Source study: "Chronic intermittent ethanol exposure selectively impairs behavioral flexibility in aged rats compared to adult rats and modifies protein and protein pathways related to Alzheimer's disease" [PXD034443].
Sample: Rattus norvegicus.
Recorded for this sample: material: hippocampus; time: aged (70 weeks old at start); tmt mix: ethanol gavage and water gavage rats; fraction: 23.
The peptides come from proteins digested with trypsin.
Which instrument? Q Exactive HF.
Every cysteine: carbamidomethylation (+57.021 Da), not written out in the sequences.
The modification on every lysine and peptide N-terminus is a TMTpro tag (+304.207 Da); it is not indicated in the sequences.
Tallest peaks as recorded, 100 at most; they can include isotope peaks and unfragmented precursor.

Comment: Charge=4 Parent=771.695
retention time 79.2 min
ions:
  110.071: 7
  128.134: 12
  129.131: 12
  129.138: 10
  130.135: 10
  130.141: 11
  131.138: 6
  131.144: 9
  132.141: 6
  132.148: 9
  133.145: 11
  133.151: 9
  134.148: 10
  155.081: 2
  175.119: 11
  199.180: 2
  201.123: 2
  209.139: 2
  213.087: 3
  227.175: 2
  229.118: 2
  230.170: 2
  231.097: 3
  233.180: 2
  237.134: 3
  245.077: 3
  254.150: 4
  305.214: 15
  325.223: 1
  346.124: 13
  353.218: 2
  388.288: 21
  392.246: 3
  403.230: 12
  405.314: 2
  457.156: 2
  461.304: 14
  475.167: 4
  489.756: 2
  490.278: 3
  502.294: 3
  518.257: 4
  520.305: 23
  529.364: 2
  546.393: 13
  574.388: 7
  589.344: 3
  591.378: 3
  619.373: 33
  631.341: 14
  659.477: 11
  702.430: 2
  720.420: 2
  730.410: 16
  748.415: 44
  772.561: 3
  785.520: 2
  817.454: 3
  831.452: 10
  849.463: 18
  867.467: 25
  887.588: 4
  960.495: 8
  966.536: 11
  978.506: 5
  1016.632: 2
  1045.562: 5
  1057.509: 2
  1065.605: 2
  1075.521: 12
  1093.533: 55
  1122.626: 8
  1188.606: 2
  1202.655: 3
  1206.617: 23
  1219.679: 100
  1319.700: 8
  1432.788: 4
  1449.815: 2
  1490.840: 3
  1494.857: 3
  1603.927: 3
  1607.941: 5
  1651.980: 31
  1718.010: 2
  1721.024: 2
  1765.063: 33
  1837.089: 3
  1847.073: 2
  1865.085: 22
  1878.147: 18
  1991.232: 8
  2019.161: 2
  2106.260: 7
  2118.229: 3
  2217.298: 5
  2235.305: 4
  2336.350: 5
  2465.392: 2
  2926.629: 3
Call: SQVETEDLILKPGVVHVIDIDR, 99%
Modifications: only the fixed ones; Theoretical neutral mass: 3082.7523 Da; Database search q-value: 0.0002; Neutral mass: 3082.751 Da
Marked peaks:
H immonium 110.071
reporter 128.134
reporter 129.131
reporter 129.138
reporter 130.135
reporter 130.141
reporter 131.138
reporter 131.144
reporter 132.141
reporter 132.148
reporter 133.145
reporter 133.151
reporter 134.148
internal-PG 155.081
y1 175.119
internal-LI-CO 199.180
internal-VE-CO 201.123
internal-VH-CO 209.139
internal-ET-H2O 213.087
internal-LI 227.175
internal-VE 229.118
internal-ET 231.097
internal-VH 237.134
internal-ED 245.077
internal-PGV 254.150
tag ion 305.214
internal-TED 346.124
internal-PGVV 353.218
b1 392.246
y3 403.230
internal-ETED 475.167
internal-PGVVH 490.278
b2-H2O 502.294
y4 518.257
b2 520.305
internal-LK 546.393
internal-PGVVHV 589.344
a3 591.378
b3 619.373
y5 631.341
internal-ILK 659.477
a4 720.420
y6 730.410
b4 748.415
internal-LILK 772.561
b5-H2O 831.452
b5 849.463
y7 867.467
b6-H2O 960.495
y8 966.536
b6 978.506
y9 1065.605
b7-H2O 1075.521
b7 1093.533
y10 1122.626
b8-H2O 1188.606
y11-NH3 1202.655
b8 1206.617
y11 1219.679
b9 1319.700
b10 1432.788
y12 1651.980
y13 1765.063
a11 1837.089
b11-H2O 1847.073
b11 1865.085
y14 1878.147
y15 1991.232
b13 2019.161
y16 2106.260
b14 2118.229
b15 2217.298
y17 2235.305
y18 2336.350
y19 2465.392